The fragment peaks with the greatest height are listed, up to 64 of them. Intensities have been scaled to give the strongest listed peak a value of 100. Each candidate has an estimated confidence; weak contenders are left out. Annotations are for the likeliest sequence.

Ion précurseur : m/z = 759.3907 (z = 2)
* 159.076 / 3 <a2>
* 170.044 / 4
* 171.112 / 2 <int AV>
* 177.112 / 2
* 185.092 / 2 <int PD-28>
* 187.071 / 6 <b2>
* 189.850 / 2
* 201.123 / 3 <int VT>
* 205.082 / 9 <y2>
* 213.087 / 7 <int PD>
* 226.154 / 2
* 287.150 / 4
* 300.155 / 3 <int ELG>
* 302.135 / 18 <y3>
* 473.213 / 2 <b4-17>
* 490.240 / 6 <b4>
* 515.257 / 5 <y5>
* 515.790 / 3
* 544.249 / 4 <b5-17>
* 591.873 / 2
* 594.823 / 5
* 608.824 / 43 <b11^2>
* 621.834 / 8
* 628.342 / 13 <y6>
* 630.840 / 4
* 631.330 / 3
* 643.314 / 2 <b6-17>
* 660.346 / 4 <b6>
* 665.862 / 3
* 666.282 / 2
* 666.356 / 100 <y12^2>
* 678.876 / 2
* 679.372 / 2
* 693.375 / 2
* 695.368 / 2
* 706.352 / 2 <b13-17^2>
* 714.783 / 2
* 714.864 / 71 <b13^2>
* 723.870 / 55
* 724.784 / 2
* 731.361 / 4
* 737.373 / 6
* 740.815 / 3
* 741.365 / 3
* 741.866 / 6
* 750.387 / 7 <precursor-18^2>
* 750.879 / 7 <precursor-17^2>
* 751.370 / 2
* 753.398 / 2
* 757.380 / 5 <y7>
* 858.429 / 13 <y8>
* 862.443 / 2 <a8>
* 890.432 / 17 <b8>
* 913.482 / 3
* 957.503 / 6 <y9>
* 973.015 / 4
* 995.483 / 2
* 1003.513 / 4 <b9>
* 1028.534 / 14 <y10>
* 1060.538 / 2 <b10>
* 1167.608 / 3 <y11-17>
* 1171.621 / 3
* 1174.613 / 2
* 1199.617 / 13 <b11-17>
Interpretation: GEFRAVTELGRPDA
How sure: 99%
Modified residues: none
Theoretical neutral mass: 1516.7634 Da
Mass error: +2.3 ppm
Intensity explained: 73%
Backbone bonds with an ion: 11 of 13
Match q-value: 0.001
Protein: HLA class II histocompatibility antigen, DRB1 beta chain (HLA-DRB1, P01911)
Residues: 74-87
Species: Homo sapiens
Precursor neutral mass: 1516.767 Da

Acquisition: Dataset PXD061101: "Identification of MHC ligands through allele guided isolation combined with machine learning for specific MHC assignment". Organism(s): Homo sapiens. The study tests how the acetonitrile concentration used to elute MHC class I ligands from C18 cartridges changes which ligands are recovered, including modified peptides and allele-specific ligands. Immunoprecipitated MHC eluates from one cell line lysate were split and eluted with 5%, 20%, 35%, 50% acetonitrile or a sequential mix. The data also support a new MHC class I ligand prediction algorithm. Sample details: strain: LP-1; material: cell line MHC class I immunopeptides; extract: sequential acetonitrile elution (mix). Measurement was carried out with no protease digestion. Recorded with HCD fragmentation (instrument: Q Exactive).